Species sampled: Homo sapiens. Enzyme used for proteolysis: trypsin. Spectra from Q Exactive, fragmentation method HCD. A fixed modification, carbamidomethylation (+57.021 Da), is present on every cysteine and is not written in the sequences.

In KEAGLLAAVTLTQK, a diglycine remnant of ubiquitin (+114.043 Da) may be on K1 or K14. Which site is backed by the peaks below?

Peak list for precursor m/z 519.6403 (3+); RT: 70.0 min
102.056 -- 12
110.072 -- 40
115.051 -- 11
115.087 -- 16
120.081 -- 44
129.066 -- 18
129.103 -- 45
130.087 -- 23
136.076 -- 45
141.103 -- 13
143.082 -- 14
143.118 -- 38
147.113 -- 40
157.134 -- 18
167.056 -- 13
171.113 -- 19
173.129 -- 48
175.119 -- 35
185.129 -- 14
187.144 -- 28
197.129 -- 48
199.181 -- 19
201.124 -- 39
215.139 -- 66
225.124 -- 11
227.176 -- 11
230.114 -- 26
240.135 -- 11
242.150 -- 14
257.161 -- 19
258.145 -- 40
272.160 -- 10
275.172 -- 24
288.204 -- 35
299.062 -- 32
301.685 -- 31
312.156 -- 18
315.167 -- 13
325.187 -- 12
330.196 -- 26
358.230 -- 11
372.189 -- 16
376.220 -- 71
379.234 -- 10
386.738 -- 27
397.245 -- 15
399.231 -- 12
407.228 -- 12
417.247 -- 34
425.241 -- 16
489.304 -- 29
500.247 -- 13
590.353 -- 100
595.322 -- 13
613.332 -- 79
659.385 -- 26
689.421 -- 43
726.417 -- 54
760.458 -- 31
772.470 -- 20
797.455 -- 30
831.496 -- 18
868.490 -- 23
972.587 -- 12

When tested against y3 at 376.220, y5 at 590.353 and b5 at 613.332, the placement at K1 holds and the placement at K14 does not. K1 is the site: K[+114.0429]EAGLLAAVTLTQK.

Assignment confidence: 99%
Fragment matches: 102.056 is immonium E, 129.103 is y1-H2O, 130.087 is y1-NH3, 147.113 is y1, 242.150 is AGL internal, 257.161 is y2-H2O, 258.145 is y2-NH3, 272.160 is AVT internal, 275.172 is y2, 372.189 is b2, 376.220 is y3, 399.231 is b7++, 489.304 is y4, 500.247 is b4, 590.353 is y5, 595.322 is b5-H2O, 613.332 is b5, 689.421 is y6, 726.417 is b6, 760.458 is y7, 797.455 is b7, 831.496 is y8, 868.490 is b8